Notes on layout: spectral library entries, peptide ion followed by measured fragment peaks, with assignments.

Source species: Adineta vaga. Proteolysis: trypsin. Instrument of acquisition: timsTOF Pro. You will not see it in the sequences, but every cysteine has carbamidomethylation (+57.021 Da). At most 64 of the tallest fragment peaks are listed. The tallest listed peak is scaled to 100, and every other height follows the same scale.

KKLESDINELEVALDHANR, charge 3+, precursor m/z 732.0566
306.6465	6 <y_5^2>
354.1816	6 <y_6-H2O^2>
357.1791	6 <internal INE>
360.1995	19 <y_3>
363.1883	7 <y_6^2>
370.2802	9 <b_3>
398.7048	19 <y_7^2>
445.1933	6 <internal LESD>
448.2423	13 <y_8^2>
464.7582	7 <b_8^2>
486.2227	6 <internal NELE>
497.2599	50 <y_4>
499.3237	13 <b_4>
512.7642	6 <y_9^2>
513.2687	8 <y_9^2+i>
515.2839	10
520.7690	8 <b_9-NH3^2>
529.2823	35 <b_9^2>
542.3337	5
563.3164	10
569.3051	8 <y_10^2>
571.8274	10
585.8228	24 <b_10^2>
593.7987	6
612.2853	66 <y_5>
633.8289	8 <y_11^2>
636.8481	11
641.8338	11 <b_11-NH3^2>
650.3450	60 <b_11^2>
678.3829	5
686.3805	11
689.3575	15 <y_18^3>
690.8506	10 <y_12^2>
699.8829	25 <b_12^2>
701.3822	30 <b_6>
720.3813	6
725.3707	81 <y_6>
726.0530	13 <precursor-H2O^3>
734.0201	6
735.3973	15 <b_13^2>
753.3780	6
784.3316	7
786.4761	7 <a_7>
796.4069	100 <y_7>
805.4041	5
814.4671	18 <b_7>
848.4194	19 <y_15^2>
895.4760	56 <y_8>
912.9406	24 <y_16^2>
928.5078	12 <b_8>
934.4548	5
943.5181	8
960.4738	5 <y_17-H2O^2>
960.9763	9 <y_17-NH3^2>
969.4832	37 <y_17^2>
986.0010	13
1006.5089	8 <y_9-H2O>
1007.4963	8 <y_9-NH3>
1024.5151	52 <y_9>
1033.5253	9 <y_18^2>
1057.5542	20 <b_9>
1137.5980	19 <y_10>
1170.6364	9 <b_10>
1299.6798	8 <b_11>
Posterior probability: 99%

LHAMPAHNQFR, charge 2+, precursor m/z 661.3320
223.1570	15 <a_2>
234.1205	4
242.1133	4
251.1523	30 <b_2>
252.1669	4
268.1087	5
304.1783	4 <b_3-H2O>
307.1553	5
322.1300	7
322.1728	4
322.1889	43 <b_3>
323.1505	5
323.1877	11
340.1432	8 <internal HAM>
368.1413	6
370.1567	7
414.2234	5
435.7354	4
436.2291	5
453.2267	18 <b_4>
488.2018	4
495.6885	5
535.6759	5
539.8012	4
552.7161	5
565.3043	4
565.8138	6
575.7663	4
587.2776	4
589.3455	5
589.3754	4
595.8309	5
599.7692	5
600.2473	5
604.7902	27 <y_10^2>
605.2994	10
609.7913	5
610.8145	4
617.8317	4
644.3176	6
645.3533	4
652.3588	5
652.8314	6 <precursor-NH3^2>
653.3198	5
653.8339	8
663.3650	7
684.3215	14 <y_5-NH3>
695.2822	4
695.3199	4
696.3375	5
701.3526	16 <y_5>
772.3790	8 <y_6>
852.4136	11 <y_7-NH3>
856.5087	5
859.4023	4
869.4382	100 <y_7>
909.3789	7
983.4515	4 <b_9-NH3>
1000.4562	7
1000.4816	23 <b_9>
1040.6202	13
1046.7002	4
1071.5133	59 <y_9>
1072.4927	4
Posterior probability: 99%

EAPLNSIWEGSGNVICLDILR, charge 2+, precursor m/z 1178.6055
280.1301	6 <b_3-H2O>
288.2040	6 <y_2>
325.1859	5 <internal PLN>
326.1909	6
401.2846	15 <y_3>
411.2243	7 <b_4>
412.2241	12
462.2311	6
497.3009	7
507.2571	12 <b_5-H2O>
507.2913	8
516.3168	37 <y_4>
525.2681	13 <b_5>
525.3046	17 <internal PLNSI>
527.2712	4
576.2749	20
594.2861	36 <b_6-H2O>
612.2988	21 <b_6>
629.3920	23 <y_5>
630.2905	9
630.4032	13
680.3777	4
689.3587	26
690.3449	7
697.3926	14
699.3958	5
700.3896	5
707.3699	46 <b_7-H2O>
711.3814	7 <internal PLNSIW>
712.3864	8
725.3818	60 <b_7>
756.3668	4
789.4290	71 <y_6>
840.4274	11
866.4422	7
873.4417	4
893.4449	8 <b_8-H2O>
894.4500	20
902.5123	53 <y_7>
911.4602	17 <b_8>
912.4660	17 <b_8+i>
974.0046	6
1001.5778	7 <y_8>
1023.4751	4 <b_9-NH3>
1040.5070	33 <b_9>
1070.0573	12 <y_19-NH3^2>
1078.5599	100 <y_19^2>
1097.5242	5 <b_10>
1115.6156	5 <y_9>
1116.6334	7
1169.5991	13 <precursor-H2O^2>
1170.0914	35 <precursor-NH3^2>
1172.6417	18 <y_10>
1173.6602	5
1174.6426	5
1181.1179	6
1184.5637	13 <b_11>
1242.5887	10
1259.6736	14 <y_11>
1316.6938	35 <y_12>
1445.7460	7 <y_13>
1455.6979	6
1632.7983	5
1632.8323	8
Posterior probability: 99%